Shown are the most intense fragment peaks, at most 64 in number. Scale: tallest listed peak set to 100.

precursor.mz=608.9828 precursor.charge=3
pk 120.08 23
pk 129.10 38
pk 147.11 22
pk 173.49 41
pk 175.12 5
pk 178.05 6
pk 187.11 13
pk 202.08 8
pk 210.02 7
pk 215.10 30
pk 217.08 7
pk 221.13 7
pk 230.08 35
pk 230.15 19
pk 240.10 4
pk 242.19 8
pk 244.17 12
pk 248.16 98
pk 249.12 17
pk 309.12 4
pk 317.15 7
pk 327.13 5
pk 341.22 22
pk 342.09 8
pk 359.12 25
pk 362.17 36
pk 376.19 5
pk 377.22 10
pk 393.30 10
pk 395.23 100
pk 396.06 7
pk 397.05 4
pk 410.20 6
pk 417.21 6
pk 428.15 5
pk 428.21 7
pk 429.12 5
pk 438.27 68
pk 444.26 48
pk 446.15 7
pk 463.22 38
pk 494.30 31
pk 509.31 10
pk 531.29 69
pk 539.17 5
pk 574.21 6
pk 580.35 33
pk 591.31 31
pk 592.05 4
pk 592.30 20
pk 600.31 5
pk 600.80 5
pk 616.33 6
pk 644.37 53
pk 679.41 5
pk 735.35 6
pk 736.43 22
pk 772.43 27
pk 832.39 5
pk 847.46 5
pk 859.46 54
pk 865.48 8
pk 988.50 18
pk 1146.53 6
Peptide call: LKSEGTSEQEGVAAPPPK
Match probability: 99%
Mods: none; Calculated mass: 1823.9265 Da; Intensity explained: 21%; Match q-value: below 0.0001; Taxon: Mus musculus; Observed mass: 1823.927 Da; Order not fixed by the main ion series: L1-K2, S3-T6, S7-Q9
Peaks accounted for: 147.11 y1, 244.17 y2, 341.22 y3, 438.27 y4, 509.31 y5, 580.35 y6, 679.41 y7, 736.43 y8, 865.48 y9, 242.19 b2, 616.33 b6, 1146.53 b11, 129.10 y1-H2O, 847.46 y9-H2O
Probable co-eluting peptide: NDESQLSPATR/2 at m/z 609.29, with 175.12 y1, 230.08 b2, 359.12 b3, 444.26 y4, 446.15 b4, 531.29 y5, 574.21 b5, 644.37 y6, 772.43 y7, 859.46 y8, 988.50 y9

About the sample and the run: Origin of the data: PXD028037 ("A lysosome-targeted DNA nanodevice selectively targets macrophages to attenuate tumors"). Organism(s): Mus musculus. Protease for the digest: trypsin. The mass spectrometer used was Orbitrap Fusion Lumos, with HCD as the fragmentation method.